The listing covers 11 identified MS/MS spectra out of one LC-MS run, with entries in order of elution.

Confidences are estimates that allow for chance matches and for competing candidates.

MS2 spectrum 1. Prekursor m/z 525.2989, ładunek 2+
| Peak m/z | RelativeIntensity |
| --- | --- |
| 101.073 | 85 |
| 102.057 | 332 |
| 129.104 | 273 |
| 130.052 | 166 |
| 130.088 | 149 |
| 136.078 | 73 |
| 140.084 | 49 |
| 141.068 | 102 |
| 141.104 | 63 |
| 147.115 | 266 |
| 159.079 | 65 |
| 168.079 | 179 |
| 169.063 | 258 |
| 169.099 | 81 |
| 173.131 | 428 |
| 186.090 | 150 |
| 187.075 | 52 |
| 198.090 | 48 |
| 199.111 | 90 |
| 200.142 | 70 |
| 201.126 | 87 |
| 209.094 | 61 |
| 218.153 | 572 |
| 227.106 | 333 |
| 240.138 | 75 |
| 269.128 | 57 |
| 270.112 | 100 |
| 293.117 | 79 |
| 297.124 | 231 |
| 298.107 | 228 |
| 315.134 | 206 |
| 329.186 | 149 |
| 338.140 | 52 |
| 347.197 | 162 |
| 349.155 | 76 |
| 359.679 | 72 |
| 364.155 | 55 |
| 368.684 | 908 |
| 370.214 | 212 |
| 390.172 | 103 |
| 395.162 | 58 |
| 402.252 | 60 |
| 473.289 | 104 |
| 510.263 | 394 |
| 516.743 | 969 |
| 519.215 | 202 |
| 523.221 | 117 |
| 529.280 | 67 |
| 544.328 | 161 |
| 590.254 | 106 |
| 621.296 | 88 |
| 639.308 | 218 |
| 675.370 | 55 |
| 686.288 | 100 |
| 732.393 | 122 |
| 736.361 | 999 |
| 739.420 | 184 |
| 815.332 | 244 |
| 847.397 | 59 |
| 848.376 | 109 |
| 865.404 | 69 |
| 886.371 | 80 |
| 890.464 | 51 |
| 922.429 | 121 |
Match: AAPAPIAPGER 0.90
Chemical formula: C46H76N14O14
What each peak is: b3 240.138 | y7++ 370.214 | y5 529.280 | y7 739.420 | y9-NH3 890.464

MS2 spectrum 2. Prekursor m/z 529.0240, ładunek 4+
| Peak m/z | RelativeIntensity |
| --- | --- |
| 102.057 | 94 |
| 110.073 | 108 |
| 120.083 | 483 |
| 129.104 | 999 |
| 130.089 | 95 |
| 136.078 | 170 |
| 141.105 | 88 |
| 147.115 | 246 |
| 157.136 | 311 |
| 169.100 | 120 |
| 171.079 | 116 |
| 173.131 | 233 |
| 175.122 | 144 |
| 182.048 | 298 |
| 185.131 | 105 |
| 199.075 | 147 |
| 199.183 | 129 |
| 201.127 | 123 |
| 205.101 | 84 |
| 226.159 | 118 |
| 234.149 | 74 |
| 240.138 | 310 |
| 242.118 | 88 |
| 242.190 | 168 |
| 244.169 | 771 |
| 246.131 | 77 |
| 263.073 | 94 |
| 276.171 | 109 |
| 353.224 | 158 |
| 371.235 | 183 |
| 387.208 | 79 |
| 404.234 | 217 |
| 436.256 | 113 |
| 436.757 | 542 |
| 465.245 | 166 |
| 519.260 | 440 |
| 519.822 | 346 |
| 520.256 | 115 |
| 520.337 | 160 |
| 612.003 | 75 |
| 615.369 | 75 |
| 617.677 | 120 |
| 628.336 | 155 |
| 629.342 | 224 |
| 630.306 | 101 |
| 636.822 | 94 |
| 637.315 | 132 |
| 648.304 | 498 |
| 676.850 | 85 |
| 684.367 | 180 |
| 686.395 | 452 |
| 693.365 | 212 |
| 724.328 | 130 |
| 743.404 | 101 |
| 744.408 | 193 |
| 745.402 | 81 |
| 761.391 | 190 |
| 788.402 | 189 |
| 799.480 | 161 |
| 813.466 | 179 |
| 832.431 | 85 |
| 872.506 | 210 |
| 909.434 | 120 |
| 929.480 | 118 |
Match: DM(+15.99)QNNRPIKAPALEDQTR 0.90
Chemical formula: C86H145N29O31S
What each peak is: imm E 102.057 | y1 175.122 | b2-CH4SO 199.075 | b2 263.073 | y2 276.171 | y3-NH3 387.208 | y3 404.234 | y8++ 465.245 | y4 519.260 | y16+++ 617.677 | y5 648.304 | b12++ 676.850 | y6 761.391 | y7 832.431 | y8 929.480

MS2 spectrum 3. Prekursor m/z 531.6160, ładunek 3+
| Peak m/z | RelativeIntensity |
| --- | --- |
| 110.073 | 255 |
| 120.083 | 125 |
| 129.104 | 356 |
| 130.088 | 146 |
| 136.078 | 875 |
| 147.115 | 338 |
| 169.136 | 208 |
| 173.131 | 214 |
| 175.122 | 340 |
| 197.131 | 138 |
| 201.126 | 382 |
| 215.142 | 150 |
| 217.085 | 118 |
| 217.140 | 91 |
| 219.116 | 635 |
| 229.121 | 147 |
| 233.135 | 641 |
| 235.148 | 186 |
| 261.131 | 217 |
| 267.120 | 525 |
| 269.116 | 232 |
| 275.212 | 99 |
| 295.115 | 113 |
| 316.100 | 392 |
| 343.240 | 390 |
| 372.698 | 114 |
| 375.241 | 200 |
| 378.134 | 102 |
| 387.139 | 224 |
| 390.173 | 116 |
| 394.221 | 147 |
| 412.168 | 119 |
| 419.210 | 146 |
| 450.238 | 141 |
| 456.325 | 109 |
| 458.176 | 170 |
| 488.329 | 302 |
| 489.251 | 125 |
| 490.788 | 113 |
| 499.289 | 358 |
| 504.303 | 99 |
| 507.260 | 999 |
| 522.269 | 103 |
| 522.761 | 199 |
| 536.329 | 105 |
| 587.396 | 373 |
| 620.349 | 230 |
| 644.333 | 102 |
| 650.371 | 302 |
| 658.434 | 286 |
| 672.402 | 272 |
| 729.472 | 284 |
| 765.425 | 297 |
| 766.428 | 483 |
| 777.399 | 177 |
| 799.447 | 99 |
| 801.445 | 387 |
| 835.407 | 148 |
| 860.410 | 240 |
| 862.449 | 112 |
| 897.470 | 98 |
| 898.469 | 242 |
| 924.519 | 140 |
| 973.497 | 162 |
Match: SELKDTADLIGTSSR 0.90
Chemical formula: C65H113N19O27
What each peak is: y1 175.122 | b2 217.085 | y4 450.238 | y5-H2O 489.251 | y5 507.260 | y6 620.349 | b8 860.410 | b9 973.497

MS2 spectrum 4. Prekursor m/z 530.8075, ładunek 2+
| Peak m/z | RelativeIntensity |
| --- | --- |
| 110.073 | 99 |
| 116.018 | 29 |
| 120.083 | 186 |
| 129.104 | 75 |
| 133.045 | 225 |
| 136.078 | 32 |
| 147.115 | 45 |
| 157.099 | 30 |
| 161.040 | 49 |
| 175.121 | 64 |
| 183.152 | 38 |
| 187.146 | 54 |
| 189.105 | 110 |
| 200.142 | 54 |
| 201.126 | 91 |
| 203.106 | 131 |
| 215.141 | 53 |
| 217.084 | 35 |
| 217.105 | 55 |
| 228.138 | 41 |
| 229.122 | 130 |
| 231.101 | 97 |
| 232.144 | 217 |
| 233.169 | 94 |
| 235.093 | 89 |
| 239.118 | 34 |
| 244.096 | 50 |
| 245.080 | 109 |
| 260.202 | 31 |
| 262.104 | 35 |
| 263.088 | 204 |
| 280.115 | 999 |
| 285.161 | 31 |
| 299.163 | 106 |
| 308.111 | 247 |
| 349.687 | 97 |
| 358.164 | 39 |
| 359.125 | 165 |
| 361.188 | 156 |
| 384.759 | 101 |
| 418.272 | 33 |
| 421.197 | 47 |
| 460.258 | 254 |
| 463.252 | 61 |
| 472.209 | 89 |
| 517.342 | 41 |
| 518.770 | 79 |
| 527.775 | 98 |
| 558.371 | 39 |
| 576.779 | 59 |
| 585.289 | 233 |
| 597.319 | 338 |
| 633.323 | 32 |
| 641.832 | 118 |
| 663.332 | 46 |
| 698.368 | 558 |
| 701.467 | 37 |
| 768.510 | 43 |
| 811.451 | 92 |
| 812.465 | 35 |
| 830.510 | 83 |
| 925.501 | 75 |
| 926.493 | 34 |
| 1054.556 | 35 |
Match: TEEAIVSALK 0.90
Chemical formula: C46H81N11O17; Organism: Brochothrix thermosphacta
What each peak is: y1-H2O 129.104 | y1 147.115 | a2 203.106 | b2 231.101 | y2 260.202 | y4 418.272 | y5 517.342 | y7 701.467 | y8 830.510
Likely interfering peptide: C(+57.02)FIDENITHVEGR (3+, m/z 530.59): y1 175.121 | y2 232.144 | b2 308.111 | y3 361.188 | b3 421.197 | y4 460.258 | y5 597.319 | y6 698.368 | y7 811.451 | y8 925.501

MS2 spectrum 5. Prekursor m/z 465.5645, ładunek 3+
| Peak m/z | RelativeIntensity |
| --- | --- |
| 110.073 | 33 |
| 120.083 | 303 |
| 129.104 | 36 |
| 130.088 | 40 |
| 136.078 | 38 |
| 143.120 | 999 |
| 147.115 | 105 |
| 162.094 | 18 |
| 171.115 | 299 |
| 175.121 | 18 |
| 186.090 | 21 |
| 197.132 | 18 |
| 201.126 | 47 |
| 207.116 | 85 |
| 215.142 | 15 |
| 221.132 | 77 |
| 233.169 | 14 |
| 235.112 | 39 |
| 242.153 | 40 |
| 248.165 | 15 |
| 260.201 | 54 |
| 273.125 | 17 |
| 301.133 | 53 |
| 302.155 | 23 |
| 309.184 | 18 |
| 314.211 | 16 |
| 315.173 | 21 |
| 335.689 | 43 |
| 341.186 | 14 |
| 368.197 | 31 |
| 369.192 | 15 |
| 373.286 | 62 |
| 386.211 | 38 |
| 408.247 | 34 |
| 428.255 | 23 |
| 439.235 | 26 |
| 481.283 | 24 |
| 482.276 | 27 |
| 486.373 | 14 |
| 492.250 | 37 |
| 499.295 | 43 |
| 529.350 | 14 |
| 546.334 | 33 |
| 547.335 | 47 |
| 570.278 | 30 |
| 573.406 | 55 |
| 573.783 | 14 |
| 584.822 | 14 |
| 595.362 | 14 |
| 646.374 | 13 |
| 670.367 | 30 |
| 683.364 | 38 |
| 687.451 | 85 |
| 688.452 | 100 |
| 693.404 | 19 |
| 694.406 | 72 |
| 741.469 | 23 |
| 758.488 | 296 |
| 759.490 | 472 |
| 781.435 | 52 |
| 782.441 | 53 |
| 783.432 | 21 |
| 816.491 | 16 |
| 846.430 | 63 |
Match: TFYHYLMTYR 0.99
Chemical formula: C67H91N15O16S; Organism: Brochothrix thermosphacta
What each peak is: imm H 110.073 | imm F 120.083 | imm Y 136.078 | y1 175.121 | a2 221.132 | y3 439.235 | y7++ 492.250 | y4 570.278 | y8++ 573.783 | y5 683.364 | y6 846.430

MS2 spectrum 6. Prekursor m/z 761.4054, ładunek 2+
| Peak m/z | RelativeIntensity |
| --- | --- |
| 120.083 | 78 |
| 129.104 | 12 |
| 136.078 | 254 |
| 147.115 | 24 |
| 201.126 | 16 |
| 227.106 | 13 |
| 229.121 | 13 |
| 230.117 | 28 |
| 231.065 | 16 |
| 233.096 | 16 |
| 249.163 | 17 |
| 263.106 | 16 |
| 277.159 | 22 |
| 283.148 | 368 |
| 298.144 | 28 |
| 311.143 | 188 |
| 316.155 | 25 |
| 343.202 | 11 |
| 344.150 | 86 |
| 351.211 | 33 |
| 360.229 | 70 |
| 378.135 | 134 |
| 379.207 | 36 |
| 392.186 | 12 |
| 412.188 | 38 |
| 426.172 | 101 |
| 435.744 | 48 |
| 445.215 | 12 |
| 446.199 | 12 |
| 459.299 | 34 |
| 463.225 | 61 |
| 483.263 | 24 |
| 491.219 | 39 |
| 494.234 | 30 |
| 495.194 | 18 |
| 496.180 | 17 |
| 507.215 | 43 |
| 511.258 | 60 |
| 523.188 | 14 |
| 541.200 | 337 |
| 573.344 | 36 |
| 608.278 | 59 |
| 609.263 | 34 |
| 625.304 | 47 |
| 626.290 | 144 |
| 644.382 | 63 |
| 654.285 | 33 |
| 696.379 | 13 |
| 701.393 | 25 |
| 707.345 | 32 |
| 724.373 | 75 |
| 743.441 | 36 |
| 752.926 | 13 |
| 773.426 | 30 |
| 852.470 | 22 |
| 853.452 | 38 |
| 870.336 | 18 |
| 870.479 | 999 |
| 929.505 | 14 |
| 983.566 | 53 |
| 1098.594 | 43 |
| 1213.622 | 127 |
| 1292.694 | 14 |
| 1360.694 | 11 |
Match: TQTYVDIPLSGEAK 0.90
Chemical formula: C67H108N16O24; Organism: Brochothrix thermosphacta
What each peak is: y1-H2O 129.104 | imm Y 136.078 | y1 147.115 | y2-NH3 201.126 | b2 230.117 | b4 494.234 | y7 701.393 | y9 929.505 | y12 1292.694
Likely interfering peptide: YFDDIPEANVNVK (2+, m/z 762.38): b2 311.143 | y3 360.229 | b3 426.172 | y4 459.299 | b4 541.200 | y5 573.344 | y6 644.382 | b5 654.285 | y7 773.426 | y8 870.479 | y9 983.566 | y10 1098.594 | y11 1213.622 | y12 1360.694

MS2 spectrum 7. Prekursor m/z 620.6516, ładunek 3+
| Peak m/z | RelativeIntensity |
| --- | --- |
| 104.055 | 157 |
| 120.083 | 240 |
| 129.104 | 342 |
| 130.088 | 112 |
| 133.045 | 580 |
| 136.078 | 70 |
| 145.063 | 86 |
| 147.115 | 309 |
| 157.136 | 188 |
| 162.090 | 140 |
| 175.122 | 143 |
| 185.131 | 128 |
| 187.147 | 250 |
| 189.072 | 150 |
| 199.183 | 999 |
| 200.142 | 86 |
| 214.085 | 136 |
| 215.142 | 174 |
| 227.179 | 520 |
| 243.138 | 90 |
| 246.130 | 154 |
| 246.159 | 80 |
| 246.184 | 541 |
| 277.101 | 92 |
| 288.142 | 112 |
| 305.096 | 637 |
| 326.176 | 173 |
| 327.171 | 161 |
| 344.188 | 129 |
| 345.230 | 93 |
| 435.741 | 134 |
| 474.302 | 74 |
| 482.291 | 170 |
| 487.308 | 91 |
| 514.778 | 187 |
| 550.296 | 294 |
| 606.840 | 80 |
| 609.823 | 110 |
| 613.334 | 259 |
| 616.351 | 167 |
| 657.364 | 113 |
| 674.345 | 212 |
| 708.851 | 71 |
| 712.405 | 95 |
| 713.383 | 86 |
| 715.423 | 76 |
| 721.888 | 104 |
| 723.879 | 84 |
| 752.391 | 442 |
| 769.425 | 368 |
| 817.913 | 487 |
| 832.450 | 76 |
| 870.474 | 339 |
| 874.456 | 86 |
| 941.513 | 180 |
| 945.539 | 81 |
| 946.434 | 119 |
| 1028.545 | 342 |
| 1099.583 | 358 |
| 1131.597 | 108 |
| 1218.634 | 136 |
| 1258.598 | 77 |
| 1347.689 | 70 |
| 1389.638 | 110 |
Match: SGC(+57.02)LETIASATGVMHVAR 0.99
Chemical formula: C76H130N24O26S2; Organism: Brochothrix thermosphacta
What each peak is: imm M 104.055 | imm C(cam) 133.045 | b2 145.063 | y1 175.122 | y2 246.159 | a3 277.101 | int. GVM 288.142 | b3 305.096 | int. LET-H2O 326.176 | int. LET 344.188 | y3 345.230 | y8++ 435.741 | y4 482.291 | y10++ 514.778 | y11++ 550.296 | y12++ 606.840 | y5 613.334 | y13++ 657.364 | y6 712.405 | y14++ 721.888 | y7 769.425 | y8 870.474 | y9 941.513 | y10 1028.545 | y11 1099.583
Likely interfering peptide: LLMGVESGEIDKDIDVK (3+, m/z 621.00): y1 147.115 | b2 227.179 | y2 246.184 | y4 474.302 | y7 832.450 | y8 945.539 | y11 1218.634 | y12 1347.689

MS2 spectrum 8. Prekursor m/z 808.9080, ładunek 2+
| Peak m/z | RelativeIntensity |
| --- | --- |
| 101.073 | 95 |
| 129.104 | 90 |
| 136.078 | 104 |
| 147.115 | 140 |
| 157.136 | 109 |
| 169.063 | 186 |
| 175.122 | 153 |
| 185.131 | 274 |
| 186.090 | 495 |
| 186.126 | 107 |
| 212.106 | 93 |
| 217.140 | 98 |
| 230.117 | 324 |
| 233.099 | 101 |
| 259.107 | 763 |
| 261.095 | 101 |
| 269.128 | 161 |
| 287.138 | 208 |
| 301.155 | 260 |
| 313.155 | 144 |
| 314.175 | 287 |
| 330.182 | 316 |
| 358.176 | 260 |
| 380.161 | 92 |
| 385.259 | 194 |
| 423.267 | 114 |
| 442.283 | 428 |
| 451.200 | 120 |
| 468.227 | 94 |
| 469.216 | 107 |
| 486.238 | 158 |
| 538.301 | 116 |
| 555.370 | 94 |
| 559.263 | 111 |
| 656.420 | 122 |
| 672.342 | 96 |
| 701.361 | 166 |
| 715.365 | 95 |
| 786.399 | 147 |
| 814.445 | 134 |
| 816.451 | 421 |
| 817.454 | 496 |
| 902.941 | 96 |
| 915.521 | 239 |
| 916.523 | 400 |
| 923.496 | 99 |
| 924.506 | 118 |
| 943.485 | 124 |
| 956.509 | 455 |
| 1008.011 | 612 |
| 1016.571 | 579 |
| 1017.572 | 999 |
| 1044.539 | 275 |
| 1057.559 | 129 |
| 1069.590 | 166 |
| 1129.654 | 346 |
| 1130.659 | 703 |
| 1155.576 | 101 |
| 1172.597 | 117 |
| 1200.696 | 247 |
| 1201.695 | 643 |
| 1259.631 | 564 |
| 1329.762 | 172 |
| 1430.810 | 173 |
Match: SGNVSQTELYDYLK 0.99
Chemical formula: C71H109N17O26; Organism: Brochothrix thermosphacta
What each peak is: imm Q 101.073 | y1-H2O 129.104 | imm Y 136.078 | y1 147.115 | b3 259.107 | a4 330.182 | b4 358.176 | y3 423.267 | y5 701.361 | y6 814.445 | y7 943.485 | y8 1044.539 | y9-NH3 1155.576 | y9 1172.597 | y10 1259.631
Likely interfering peptide: GQTQALTVC(+57.02)TLGPLR (2+, m/z 807.95): y1 175.122 | b2 186.090 | b3 287.138 | y3 385.259 | y4 442.283 | b5 486.238 | y5 555.370 | y6 656.420 | y7 816.451 | y8 915.521 | y9 1016.571 | y10 1129.654 | y11 1200.696

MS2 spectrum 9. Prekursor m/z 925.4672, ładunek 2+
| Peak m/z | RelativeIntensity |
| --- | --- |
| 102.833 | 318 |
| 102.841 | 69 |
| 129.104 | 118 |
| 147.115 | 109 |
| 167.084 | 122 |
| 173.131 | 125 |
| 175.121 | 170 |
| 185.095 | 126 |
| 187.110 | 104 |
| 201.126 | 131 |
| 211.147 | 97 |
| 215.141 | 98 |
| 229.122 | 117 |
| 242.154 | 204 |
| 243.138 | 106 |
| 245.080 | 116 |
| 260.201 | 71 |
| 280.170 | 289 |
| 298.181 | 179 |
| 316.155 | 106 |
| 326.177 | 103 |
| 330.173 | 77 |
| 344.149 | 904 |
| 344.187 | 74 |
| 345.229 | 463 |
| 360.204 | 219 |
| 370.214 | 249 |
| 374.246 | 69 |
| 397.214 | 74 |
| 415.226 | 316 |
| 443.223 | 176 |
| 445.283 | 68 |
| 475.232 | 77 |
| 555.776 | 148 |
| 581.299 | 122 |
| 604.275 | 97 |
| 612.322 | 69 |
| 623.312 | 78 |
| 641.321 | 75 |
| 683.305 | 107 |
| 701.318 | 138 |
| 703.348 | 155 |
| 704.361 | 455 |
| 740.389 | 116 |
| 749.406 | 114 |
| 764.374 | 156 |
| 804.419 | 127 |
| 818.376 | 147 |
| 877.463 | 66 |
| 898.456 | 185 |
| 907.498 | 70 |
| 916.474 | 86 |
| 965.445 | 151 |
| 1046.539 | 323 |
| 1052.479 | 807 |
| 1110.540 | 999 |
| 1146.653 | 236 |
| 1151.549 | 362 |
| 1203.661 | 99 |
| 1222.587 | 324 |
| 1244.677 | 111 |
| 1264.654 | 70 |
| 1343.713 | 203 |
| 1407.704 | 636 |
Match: IDDVPSLPDGTGFLM(+15.99)TR 0.90
Chemical formula: C80H128N20O28S; Organism: Brochothrix thermosphacta
What each peak is: y1 175.121 | a2 201.126 | b2 229.122 | int. PSL-H2O 280.170 | int. PSL 298.181 | a3 316.155 | int. LPD 326.177 | b3 344.149 | a4 415.226 | b4 443.223 | y10++ 555.776 | y11++ 612.322 | y13++ 704.361 | b7 740.389 | y8 898.456 | precursor-H2O++ 916.474 | y10-CH4SO 1046.539 | b11 1110.540 | y13-CH4SO 1343.713 | y13 1407.704
Likely interfering peptide: SLDEGQAVSFDVEDGQR (2+, m/z 926.43): y3 360.204 | y4 475.232 | y5 604.275 | b7 701.318 | y6 703.348 | y7 818.376 | y8 965.445 | y9 1052.479 | y10 1151.549 | y11 1222.587

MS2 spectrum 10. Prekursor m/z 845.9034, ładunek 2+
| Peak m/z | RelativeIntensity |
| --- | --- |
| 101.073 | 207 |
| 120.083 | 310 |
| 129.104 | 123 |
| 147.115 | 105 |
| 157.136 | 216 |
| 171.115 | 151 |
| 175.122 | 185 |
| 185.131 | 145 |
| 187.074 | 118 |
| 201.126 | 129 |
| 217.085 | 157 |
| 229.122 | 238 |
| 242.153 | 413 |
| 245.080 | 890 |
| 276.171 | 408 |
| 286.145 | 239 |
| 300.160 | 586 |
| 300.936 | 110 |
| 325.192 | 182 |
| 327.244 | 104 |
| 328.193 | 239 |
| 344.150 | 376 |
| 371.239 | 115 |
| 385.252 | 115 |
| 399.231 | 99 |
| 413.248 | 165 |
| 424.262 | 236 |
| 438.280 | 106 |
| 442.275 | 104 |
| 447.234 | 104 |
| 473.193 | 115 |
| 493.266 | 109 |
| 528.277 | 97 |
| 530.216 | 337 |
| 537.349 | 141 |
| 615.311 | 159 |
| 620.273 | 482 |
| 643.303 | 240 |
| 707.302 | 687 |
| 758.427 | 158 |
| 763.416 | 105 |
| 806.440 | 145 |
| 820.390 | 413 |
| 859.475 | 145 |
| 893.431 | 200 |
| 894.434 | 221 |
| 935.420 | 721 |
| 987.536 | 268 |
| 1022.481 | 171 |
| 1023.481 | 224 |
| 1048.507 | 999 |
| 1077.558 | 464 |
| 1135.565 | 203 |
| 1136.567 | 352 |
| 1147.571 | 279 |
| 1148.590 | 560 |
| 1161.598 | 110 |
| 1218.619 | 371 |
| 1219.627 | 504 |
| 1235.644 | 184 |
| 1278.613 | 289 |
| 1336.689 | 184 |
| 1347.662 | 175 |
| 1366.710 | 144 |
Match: DEVEGIIDISPMGC(+57.02)R 0.99
Chemical formula: C69H115N19O26S2; Organism: Brochothrix thermosphacta
What each peak is: y1 175.122 | a2 217.085 | b2 245.080 | int. VEG 286.145 | int. EGI 300.160 | b3 344.150 | int. VEGI 399.231 | int. EGII 413.248 | b4 473.193 | b5 530.216 | a6 615.311 | y5 620.273 | b6 643.303 | y6 707.302 | y7 820.390 | y8 935.420 | y9 1048.507 | y10 1161.598 | y11 1218.619 | y11 iso1 1219.627 | y12 1347.662

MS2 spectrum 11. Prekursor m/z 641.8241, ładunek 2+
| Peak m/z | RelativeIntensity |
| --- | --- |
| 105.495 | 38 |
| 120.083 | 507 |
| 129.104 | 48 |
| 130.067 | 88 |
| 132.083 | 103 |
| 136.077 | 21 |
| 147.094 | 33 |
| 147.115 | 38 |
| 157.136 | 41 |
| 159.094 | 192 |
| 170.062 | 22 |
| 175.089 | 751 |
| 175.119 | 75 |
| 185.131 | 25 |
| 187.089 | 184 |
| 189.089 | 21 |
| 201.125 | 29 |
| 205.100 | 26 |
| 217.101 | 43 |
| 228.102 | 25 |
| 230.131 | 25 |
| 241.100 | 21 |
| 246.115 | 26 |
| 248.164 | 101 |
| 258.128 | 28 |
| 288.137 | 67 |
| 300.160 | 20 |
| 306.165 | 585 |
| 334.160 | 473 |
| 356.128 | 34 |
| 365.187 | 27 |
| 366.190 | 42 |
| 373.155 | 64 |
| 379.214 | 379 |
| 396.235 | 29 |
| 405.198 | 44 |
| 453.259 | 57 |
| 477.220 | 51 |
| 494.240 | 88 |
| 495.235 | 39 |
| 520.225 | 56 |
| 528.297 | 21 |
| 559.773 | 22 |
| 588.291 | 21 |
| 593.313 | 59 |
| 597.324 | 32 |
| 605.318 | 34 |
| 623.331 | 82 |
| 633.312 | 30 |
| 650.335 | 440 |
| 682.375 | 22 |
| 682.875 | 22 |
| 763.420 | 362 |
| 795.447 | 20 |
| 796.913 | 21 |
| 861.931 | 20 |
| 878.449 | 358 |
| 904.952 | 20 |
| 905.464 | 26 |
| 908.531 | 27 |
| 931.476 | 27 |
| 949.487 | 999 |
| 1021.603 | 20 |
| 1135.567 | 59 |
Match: FWADLGVDGFR 0.99
Chemical formula: C61H83N15O16; Organism: Brochothrix thermosphacta
What each peak is: imm F 120.083 | imm W 159.094 | y1 175.119 | int. GF 205.100 | int. WA-CO 230.131 | int. WA 258.128 | int. ADL 300.160 | a2 306.165 | b2 334.160 | int. WAD 373.155 | y3 379.214 | b3 405.198 | y4-NH3 477.220 | y4 494.240 | b4 520.225 | y10-NH3++ 559.773 | y5 593.313 | a5 605.318 | b5 633.312 | y6 650.335 | y7 763.420 | y8 878.449 | y9-H2O 931.476 | y9 949.487 | y10 1135.567

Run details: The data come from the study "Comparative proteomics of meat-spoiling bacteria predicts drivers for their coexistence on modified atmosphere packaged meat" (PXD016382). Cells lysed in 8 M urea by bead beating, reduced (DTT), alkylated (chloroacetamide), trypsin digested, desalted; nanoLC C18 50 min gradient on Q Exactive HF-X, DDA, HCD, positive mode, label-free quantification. Digestion protease: trypsin. The mass spectrometer used was Q Exactive HF-X, with HCD as the fragmentation method.